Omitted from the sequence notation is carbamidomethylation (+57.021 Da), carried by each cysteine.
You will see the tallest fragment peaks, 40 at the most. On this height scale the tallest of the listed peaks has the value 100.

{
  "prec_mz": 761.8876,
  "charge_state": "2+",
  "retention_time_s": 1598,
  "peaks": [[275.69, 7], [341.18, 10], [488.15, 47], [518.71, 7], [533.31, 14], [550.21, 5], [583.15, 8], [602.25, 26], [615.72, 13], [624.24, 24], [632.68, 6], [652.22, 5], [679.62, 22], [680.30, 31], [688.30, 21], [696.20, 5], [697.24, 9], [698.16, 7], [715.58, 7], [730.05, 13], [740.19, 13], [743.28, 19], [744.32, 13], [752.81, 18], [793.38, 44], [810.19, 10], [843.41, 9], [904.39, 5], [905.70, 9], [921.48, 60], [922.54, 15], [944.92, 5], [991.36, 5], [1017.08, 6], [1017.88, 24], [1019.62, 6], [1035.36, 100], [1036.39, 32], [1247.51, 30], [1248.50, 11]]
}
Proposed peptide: RGVGYFLKNPDQE 0.99
Theoretical neutral mass: 1521.7576 Da
Mass error: +2.0 ppm
Explained intensity: 70%
Bond coverage: 7 of 12
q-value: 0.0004
Protein's organism: Trichococcus patagoniensis
Neutral mass: 1521.761 Da
Annotation:
488.15	y4
533.31	b5
602.25	y5
624.24	b11^2+
652.22	a6
680.30	b6
688.30	b12^2+
730.05	y6
752.81	parent-H2O^2+
793.38	b7
843.41	y7
904.39	b8-NH3
921.48	b8
922.54	b8 iso1
1035.36	b9
1036.39	b9 iso1
1247.51	b11
1248.50	b11 iso1

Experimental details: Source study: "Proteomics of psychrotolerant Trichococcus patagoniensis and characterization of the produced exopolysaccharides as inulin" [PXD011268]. Species: Trichococcus patagoniensis. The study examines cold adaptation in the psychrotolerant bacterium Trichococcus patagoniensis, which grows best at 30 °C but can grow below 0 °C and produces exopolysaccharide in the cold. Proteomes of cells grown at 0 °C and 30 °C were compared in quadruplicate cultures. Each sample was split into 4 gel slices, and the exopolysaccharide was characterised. Experimental condition: strain: DSM 18806T; material: cells; treatment: growth at 30 °C; extract: French press lysate, in-gel tryptic digest; fraction: gel slice c. The digest was prepared with trypsin. Fragment spectra were generated by CID and measured on LTQ Orbitrap. The fragment scans are low resolution (about ±0.5 m/z).